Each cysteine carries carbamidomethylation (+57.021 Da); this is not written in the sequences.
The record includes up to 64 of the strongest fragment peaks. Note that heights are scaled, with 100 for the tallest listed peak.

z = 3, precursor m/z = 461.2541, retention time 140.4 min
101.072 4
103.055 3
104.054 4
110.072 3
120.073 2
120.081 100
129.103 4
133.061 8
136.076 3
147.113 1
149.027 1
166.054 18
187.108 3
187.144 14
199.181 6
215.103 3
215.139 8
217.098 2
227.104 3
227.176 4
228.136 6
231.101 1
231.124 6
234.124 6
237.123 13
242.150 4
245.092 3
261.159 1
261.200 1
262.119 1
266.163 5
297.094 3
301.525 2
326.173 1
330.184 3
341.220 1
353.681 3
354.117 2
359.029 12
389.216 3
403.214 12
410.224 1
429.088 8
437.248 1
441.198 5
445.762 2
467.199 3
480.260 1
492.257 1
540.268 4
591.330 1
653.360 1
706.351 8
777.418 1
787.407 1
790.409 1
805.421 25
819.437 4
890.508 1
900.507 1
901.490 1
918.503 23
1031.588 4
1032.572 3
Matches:
  KHPEVDVLINFA (0.99)
Modified residues: none
Precursor mass error: +0.2 ppm
Explained intensity: 63%
Termini: one end was not made by the enzyme
Annotation:
| m/z | ion |
|---|---|
| 237.123 | y2 |
| 890.508 | y8 |
| 266.163 | b2 |
| 492.257 | b4 |
| 591.330 | b5 |
| 706.351 | b6 |
| 353.681 | b6++ |
| 805.421 | b7 |
| 403.214 | b7++ |
| 918.503 | b8 |
| 1031.588 | b9 |
| 787.407 | b7-H2O |
| 900.507 | b8-H2O |
| 901.490 | b8-NH3 |
| 187.108 | internal-VD-CO |
| 199.181 | internal-LI-CO |
| 215.103 | internal-VD |
| 227.104 | internal-PE |
| 227.176 | internal-LI |
| 228.136 | internal-IN |
| 234.124 | internal-NF-CO |
| 262.119 | internal-NF |
| 326.173 | internal-PEV |
| 341.220 | internal-LIN |
| 441.198 | internal-PEVD |
| 540.268 | internal-PEVDV |
| 110.072 | imm. H |
| 120.081 | imm. F |

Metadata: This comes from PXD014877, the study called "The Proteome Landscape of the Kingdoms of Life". Sample details: organism: Gallus gallus; fraction: high-pH fraction 7. Cleaved with trypsin. Fragmentation: HCD; instrument: Q Exactive.